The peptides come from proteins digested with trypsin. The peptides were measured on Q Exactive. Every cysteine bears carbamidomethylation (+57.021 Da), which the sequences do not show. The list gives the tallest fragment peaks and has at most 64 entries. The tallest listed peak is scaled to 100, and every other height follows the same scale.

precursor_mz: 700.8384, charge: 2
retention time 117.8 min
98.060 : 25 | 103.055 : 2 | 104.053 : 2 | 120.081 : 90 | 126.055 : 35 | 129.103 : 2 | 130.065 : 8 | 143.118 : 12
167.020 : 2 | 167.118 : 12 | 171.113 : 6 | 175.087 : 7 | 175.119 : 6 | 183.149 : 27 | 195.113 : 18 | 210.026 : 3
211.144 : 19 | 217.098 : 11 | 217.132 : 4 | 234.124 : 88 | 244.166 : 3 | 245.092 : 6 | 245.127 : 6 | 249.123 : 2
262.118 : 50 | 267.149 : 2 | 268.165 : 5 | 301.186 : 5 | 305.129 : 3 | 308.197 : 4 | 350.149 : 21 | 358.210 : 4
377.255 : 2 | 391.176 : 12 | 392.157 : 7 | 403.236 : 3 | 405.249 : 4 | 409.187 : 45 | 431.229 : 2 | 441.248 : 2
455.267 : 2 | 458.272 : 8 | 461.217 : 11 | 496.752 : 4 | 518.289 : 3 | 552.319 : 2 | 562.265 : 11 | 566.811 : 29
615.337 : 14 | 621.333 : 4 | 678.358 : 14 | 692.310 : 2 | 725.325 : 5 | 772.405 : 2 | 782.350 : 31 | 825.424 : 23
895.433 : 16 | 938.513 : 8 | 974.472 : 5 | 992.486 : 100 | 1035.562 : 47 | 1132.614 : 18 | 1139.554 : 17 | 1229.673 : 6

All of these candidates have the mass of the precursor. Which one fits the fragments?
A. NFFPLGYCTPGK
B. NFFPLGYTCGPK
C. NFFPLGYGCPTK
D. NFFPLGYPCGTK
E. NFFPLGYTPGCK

(B)
Compare the matched b and y ions: 10 for A, 12 for B, 9 for C, 9 for D and 10 for E.

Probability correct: 99%
What each peak is: immonium F at 120.081, y(1)-H2O at 129.103, int LG-CO at 143.118, int LG at 171.113, int PL-CO at 183.149, int PL at 211.144, int FP-CO at 217.132, a(2) at 234.124, y(2) at 244.166, b(2)-NH3 at 245.092, int FP at 245.127, b(2) at 262.118, int PLG at 268.165, y(3) at 301.186, int FPL at 358.210, b(3)-H2O at 391.176, b(3)-NH3 at 392.157, b(3) at 409.187, int PLGY at 431.229, y(4) at 461.217, y(9)²⁺ at 496.752, y(5) at 562.265, int PLGYTC at 692.310, y(6) at 725.325, y(7) at 782.350, y(8) at 895.433, y(9)-H2O at 974.472, y(9) at 992.486, y(10) at 1139.554